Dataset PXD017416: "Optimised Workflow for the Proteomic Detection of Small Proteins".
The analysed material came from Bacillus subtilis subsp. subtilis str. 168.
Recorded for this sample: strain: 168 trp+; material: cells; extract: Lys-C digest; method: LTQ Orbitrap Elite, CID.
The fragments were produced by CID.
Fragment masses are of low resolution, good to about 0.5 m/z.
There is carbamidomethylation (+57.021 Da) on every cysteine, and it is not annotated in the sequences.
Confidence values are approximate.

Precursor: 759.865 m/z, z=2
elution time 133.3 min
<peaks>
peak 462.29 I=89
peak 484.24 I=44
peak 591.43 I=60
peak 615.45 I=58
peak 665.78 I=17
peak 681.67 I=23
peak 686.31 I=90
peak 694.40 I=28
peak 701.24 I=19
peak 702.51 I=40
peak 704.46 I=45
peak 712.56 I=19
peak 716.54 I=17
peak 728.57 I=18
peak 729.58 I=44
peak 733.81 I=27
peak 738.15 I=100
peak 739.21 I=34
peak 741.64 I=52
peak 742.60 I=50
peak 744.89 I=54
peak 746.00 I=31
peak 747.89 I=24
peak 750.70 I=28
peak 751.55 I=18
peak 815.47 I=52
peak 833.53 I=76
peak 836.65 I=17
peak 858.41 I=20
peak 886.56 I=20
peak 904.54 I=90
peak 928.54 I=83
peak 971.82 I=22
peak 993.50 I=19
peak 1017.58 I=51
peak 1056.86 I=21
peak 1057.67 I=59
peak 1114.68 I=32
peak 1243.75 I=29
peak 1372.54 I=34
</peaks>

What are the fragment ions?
{"462.29": "y4+", "591.43": "y5+ +E", "704.46": "y6+ +L", "833.53": "y7+ +E", "904.54": "y8+ +A", "1017.58": "y9+ +I", "615.45": "b5+", "686.31": "b6+ +A", "815.47": "b7+ +E", "928.54": "b8+ +L", "1057.67": "b9+ +E", "1114.68": "b10+ +G", "1243.75": "b11+ +E", "886.56": "y8-H2O+", "484.24": "b4-H2O+"}

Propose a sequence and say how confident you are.
1. [Carbamyl]-IESEIAELEGEEK	probable, 90%

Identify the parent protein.
Ribosome-binding ATPase YchF (ychF, P37518), residues 243 to 255.

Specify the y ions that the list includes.
y4, y5, y6, y7, y8 and y9.

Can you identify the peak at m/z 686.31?
At m/z 686.31: b6+, corresponding to the first 6 residues (IESEIA), charge 1+.